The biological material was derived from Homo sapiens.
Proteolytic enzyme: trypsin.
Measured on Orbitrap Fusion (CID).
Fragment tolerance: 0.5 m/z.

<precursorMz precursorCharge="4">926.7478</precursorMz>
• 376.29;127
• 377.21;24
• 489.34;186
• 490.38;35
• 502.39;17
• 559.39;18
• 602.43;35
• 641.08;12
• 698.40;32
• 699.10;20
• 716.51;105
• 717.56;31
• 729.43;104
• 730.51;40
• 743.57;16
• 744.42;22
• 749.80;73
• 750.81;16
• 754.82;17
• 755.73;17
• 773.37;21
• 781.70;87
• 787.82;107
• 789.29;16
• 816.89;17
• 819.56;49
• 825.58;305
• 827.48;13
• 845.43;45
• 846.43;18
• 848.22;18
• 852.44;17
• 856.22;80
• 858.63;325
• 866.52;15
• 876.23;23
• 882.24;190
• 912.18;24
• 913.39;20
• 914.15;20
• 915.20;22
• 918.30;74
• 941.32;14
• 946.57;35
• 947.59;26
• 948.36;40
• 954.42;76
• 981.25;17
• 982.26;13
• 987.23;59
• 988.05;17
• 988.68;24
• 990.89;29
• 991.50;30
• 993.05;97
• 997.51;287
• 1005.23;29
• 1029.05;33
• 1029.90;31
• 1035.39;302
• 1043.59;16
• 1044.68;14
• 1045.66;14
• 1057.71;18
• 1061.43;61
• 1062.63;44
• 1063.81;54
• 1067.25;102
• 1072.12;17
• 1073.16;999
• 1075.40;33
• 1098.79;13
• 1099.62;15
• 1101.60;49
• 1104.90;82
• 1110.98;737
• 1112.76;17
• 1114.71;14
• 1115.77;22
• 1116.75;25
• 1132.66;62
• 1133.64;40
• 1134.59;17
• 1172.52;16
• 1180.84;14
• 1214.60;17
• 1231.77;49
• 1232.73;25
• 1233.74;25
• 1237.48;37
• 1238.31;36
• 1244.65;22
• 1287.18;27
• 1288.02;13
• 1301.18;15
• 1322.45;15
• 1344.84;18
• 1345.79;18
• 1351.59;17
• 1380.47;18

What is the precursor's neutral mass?
It is 3702.962 Da, since (m/z − 1.00728) × 4 gives that value.

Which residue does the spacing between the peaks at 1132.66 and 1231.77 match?
The residue mass of valine (V) is 99.07, which matches the gap of 99.11.

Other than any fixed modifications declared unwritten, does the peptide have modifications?
Modified: yes (a TMT 6/10/11-plex tag on the N-terminus and a TMT 6/10/11-plex tag on K29).

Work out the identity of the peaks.
376.29 -> y1, 489.34 -> y2, 602.43 -> y3, 716.51 -> y4, 946.57 -> y6, 1132.66 -> y8, 1231.77 -> y9, 997.51 -> y16(2+), 729.43 -> b5, 856.22 -> b13(2+), 1005.23 -> b16(2+), 787.82 -> b19(3+), 825.58 -> b20(3+), 882.24 -> b22(3+), 781.70 -> b19-H2O(3+) or b19-NH3(3+), 377.21 -> y1+i, 490.38 -> y2+i, 717.56 -> y4+i, 730.51 -> b5+i, 947.59 -> y6+i, 1133.64 -> y8+i, 1232.73 -> y9+i

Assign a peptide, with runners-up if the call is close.
(tmt)-TAVIDHHNYDISDLGQHTLIVADTENLLK(tmt) (confidence 99%)

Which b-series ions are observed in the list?
b5, b13, b16, b19, b20 and b22.